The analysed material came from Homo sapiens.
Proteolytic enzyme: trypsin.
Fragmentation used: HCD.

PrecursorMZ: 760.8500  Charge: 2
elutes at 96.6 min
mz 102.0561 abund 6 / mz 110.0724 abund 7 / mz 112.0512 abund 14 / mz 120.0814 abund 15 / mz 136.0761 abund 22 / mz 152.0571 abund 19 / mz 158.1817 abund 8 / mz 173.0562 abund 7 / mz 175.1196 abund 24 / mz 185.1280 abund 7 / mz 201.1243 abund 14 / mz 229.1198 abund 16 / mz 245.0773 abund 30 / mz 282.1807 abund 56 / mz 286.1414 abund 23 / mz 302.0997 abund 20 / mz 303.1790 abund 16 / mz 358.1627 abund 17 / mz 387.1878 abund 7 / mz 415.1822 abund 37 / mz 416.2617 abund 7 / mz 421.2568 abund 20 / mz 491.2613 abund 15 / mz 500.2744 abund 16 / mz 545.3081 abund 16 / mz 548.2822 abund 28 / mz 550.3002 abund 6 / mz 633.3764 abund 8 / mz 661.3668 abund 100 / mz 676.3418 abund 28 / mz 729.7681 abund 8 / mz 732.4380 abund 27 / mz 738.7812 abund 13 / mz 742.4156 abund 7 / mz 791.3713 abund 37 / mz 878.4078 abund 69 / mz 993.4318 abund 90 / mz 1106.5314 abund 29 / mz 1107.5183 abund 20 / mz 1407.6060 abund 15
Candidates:
* IGDELDSN[Deamidated]MELQR 99%
Precursor mass error: +2.0 ppm
Bond coverage: 11 of 12
Source protein: Apoptosis regulator BAX (BAX, Q07812)
Species: Homo sapiens
Fragment annotation: y1+ 175.1196, y2+ 303.1790, y3+ 416.2617, y4+ 545.3081, y5+ 676.3418, y6+ 791.3713, y7+ 878.4078, y8+ 993.4318, y9+ 1106.5314, y12+ 1407.6060, b3+ 286.1414, b4+ 415.1822, y6-H2O++ 387.1878, int GD 173.0562, int LD-CO 201.1243, int LD 229.1198, int DE 245.0773, int GDE 302.0997, int DEL 358.1627, immonium E 102.0561